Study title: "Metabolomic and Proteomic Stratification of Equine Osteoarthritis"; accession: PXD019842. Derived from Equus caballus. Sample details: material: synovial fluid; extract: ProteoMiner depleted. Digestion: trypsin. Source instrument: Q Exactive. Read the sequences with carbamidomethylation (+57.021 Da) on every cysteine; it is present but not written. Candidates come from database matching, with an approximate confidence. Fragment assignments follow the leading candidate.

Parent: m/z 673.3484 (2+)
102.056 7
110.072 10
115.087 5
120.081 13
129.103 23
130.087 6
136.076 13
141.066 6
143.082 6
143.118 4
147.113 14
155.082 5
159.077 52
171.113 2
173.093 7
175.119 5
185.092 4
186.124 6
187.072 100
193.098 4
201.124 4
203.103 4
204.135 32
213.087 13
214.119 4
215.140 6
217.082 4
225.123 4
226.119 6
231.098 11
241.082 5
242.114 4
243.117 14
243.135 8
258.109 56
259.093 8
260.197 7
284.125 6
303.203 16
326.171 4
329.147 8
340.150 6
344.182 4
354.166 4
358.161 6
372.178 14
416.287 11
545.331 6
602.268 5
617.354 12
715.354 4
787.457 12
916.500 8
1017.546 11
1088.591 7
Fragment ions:
147.113,y(1) +K
204.135,y(2) +G
303.203,y(3) +V
416.287,y(4) +L
545.331,y(5) +E
787.457,y(7) +LE
916.500,y(8) +E
1017.546,y(9) +T
1088.591,y(10) +A
187.072,b(2) +DA
258.109,b(3) +A
329.147,b(4) +A
129.103,y(1)-18
130.087,y(1)-17
186.124,y(2)-18
159.077,a(2)
115.087,int(AA-28)
143.082,int(AA)
155.082,int(AT-18)
173.093,int(AT)
203.103,int(TE-28)
213.087,int(TE-18)
214.119,int(AAA)
215.140,int(EL-28)
225.123,int(EL-18)
231.098,int(TE)
241.082,int(EE-18)
243.135,int(EL)
259.093,int(EE)
326.171,int(TEL-18)
344.182,int(TEL)
354.166,int(ELE-18)
372.178,int(ELE)
102.056,Imm-E
Best hit: DAAATELEELVGK
How sure: 0.99
Not ruled out: none
Mods: none | Molecular formula: C57H96N14O23 | Theoretical neutral mass: 1344.6773 Da | Error: +3.7 ppm | Intensity explained: 78% | Order not shown by the fragments: D1-A2, L7-E8